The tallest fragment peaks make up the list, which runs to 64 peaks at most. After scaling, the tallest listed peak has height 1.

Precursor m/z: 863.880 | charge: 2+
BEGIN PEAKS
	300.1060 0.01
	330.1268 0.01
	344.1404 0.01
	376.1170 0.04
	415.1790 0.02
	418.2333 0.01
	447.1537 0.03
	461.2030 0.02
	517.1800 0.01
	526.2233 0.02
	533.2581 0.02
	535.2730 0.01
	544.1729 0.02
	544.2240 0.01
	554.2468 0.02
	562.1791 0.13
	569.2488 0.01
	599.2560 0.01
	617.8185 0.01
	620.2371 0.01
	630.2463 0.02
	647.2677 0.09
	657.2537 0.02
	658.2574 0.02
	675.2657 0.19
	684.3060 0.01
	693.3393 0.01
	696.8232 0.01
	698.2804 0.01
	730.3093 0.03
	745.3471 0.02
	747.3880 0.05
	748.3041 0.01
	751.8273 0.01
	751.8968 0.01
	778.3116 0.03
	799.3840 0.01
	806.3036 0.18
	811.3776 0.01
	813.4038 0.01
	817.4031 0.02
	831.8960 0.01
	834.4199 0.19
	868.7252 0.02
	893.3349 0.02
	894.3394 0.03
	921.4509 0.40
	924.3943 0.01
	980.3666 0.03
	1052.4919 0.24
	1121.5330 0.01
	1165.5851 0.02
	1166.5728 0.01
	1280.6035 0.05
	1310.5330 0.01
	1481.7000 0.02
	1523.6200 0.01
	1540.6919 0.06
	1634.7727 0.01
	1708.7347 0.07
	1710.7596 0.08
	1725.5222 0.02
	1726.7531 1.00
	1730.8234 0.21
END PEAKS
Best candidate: ADMEDLMSSK(+86.04)DDVGK [fairly confident]
PTMs: hydroxyisobutyrylation on K10 | Molecular formula: C69H115N17O30S2 | Intensity explained: 76% | Protein: Myosin-10 (Myh10, Q61879) | Protein positions: 1511-1525 | Taxon: Mus musculus | Residues the ladder does not order: A1-D2, M3-E4, D12-V13, G14-K15
Fragment ions: 300.1060 -> b3-H2O; 330.1268 -> DDV internal; 376.1170 -> DME internal; 418.2333 -> y4; 447.1537 -> b4; 533.2581 -> y5; 544.1729 -> b5-H2O; 562.1791 -> b5; 647.2677 -> a6; 657.2537 -> b6-H2O; 675.2657 -> b6; 696.8232 -> y12-NH3++; 747.3880 -> y6; 778.3116 -> a7; 806.3036 -> b7; 817.4031 -> y7-NH3; 834.4199 -> y7; 893.3349 -> b8; 921.4509 -> y8; 980.3666 -> b9; 1052.4919 -> y9; 1165.5851 -> y10; 1280.6035 -> y11; 1523.6200 -> b13; 1540.6919 -> y13; 1726.7531 -> precursor

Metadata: This sample is of Mus musculus origin. Conditions of this sample: material: kidney. The sample was digested using trypsin. Spectrometer: timsTOF Pro. Processing: isotope clusters collapsed and converted to charge 1; other peaks left as measured.